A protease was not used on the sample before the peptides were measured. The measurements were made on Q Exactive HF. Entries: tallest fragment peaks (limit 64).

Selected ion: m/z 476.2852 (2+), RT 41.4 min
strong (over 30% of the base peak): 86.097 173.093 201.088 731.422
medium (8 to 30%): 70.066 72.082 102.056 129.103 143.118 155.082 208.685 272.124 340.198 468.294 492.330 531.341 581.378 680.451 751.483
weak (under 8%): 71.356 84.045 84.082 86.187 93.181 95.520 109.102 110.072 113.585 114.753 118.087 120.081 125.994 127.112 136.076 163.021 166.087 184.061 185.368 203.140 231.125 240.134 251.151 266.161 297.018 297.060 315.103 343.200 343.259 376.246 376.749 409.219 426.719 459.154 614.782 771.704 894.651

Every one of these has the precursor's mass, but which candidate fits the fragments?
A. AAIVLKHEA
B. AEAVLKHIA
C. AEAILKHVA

Choose B, AEAVLKHIA.

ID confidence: very high, 99%
Identified fragments: 203.140 y2, 340.198 y3, 468.294 y4, 581.378 y5, 680.451 y6, 751.483 y7, 376.246 y7(2+), 201.088 b2, 272.124 b3, 731.422 b7-H2O, 173.093 a2, 251.151 int. HI, 266.161 int. KH, 492.330 int. LKHI, 72.082 immonium V, 84.045 immonium E-H2O, 84.082 immonium K-NH3, 86.097 immonium L/I, 102.056 immonium E, 110.072 immonium H